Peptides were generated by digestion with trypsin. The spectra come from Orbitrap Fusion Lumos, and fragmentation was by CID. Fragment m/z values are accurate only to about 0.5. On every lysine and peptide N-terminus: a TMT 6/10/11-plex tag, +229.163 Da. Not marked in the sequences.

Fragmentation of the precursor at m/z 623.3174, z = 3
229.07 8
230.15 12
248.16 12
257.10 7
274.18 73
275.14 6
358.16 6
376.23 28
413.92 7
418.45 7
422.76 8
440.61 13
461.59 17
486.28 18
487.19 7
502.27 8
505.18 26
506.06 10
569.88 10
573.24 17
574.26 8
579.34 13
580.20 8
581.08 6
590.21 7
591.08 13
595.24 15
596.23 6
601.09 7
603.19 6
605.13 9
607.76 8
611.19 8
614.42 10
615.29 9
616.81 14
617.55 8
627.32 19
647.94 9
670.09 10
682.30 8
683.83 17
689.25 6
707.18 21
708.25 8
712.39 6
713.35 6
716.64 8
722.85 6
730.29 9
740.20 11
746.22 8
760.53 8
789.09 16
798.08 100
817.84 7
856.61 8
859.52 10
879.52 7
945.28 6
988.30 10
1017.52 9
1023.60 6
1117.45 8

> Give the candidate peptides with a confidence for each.
1) QQHQEEEDILDVR - almost certain

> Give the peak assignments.
y2-NH3 at 257.10, y2 at 274.18, b1 at 358.16, b4++ at 376.23, b2 at 486.28, b2 isotope at 487.19, y4 at 502.27, b6++ at 505.18, b7++ at 569.88, a3 at 595.24, y10-H2O++ at 614.42, prec-H2O+++ at 617.55, b8++ at 627.32, b9++ at 683.83, y6-H2O at 712.39, y6-NH3 at 713.35, y6 at 730.29, b11-H2O++ at 789.09, b11++ at 798.08, y7 at 859.52, y8 at 988.30, y9 at 1117.45